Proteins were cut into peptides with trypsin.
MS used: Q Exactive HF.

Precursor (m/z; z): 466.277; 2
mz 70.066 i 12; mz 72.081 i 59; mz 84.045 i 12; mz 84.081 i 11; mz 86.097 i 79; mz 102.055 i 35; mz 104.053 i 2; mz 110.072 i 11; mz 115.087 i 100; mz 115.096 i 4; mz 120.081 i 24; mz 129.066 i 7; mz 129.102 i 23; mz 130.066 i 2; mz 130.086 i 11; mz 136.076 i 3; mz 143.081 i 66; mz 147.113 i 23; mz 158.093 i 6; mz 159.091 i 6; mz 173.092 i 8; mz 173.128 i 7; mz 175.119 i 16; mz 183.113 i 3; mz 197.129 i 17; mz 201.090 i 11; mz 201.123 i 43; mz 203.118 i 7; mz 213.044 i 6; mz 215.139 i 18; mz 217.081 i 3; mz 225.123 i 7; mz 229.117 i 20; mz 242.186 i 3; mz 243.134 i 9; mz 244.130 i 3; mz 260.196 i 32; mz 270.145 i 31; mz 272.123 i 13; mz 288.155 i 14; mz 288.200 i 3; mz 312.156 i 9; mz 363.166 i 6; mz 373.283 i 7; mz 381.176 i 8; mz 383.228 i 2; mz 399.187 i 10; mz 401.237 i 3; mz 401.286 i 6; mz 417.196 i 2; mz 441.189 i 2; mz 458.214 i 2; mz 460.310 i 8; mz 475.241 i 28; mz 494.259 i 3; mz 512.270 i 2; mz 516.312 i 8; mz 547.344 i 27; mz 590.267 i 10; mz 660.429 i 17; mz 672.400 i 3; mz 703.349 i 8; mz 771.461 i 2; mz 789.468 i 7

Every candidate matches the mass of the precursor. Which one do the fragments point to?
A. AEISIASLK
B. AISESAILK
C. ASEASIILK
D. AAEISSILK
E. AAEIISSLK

D, peptide AAEISSILK. A count of matched b and y ions gives 3 for A, 3 for B, 3 for C, 9 for D and 7 for E.

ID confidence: near certain
Annotated peaks:
84.05 → immonium E-H2O
84.08 → immonium K-NH3
86.10 → immonium L/I
102.06 → immonium E
115.09 → a2
129.10 → y1-H2O
130.09 → y1-NH3
143.08 → b2
147.11 → y1
173.13 → internal IS-CO
183.11 → internal IS-H2O
201.12 → internal IS
215.14 → internal EI-CO
225.12 → internal EI-H2O
242.19 → y2-H2O
243.13 → internal EI
244.13 → a3
260.20 → y2
270.15 → internal ISS-H2O
272.12 → b3
288.16 → internal ISS
373.28 → y3
401.24 → internal ISSI
417.20 → internal EISS
460.31 → y4
547.34 → y5
660.43 → y6
771.46 → y7-H2O
789.47 → y7